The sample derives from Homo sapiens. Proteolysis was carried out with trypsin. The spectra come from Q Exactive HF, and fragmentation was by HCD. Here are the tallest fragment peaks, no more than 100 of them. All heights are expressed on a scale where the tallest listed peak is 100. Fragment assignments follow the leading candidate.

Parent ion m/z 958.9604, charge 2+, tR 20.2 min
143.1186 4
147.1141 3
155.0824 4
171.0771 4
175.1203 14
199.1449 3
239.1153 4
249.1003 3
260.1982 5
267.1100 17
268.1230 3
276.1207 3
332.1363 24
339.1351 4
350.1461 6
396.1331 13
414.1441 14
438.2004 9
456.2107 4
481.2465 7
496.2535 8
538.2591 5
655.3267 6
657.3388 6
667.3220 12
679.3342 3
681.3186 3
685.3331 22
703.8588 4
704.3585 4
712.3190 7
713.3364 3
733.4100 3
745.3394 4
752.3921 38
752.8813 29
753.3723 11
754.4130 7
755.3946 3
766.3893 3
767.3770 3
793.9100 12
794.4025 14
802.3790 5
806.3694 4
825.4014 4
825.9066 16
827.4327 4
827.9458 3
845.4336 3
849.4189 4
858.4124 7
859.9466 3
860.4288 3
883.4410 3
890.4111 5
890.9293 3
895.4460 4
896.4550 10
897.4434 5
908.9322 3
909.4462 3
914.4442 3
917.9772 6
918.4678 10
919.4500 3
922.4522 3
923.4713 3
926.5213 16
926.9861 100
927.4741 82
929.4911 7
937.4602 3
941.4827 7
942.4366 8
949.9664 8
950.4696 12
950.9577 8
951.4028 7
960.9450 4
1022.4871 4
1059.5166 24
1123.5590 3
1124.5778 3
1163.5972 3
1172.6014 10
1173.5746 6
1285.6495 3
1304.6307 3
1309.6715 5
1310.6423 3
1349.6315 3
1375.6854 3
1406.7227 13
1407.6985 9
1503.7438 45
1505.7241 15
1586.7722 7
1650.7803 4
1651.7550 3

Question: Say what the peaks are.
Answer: 175.1203: y1, 239.1153: a2, 249.1003: b2-18, 267.1100: b2, 350.1461: b3-64, 396.1331: b3-18, 414.1441: b3, 496.2535: y4, 655.3267: y11^2, 703.8588: y12^2, 704.3585: y12^2 M+1, 712.3190: y6, 752.3921: y13^2, 793.9100: y14-64^2, 794.4025: b7-64, 825.4014: y7, 825.9066: y14^2, 890.4111: y15^2, 896.4550: y8, 1059.5166: y9, 1172.6014: y10, 1309.6715: y11, 1406.7227: y12, 1503.7438: y13, 1650.7803: y14

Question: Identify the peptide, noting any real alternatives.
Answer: {"HEM(ox)PPHIYAISESAYR": "almost certain"}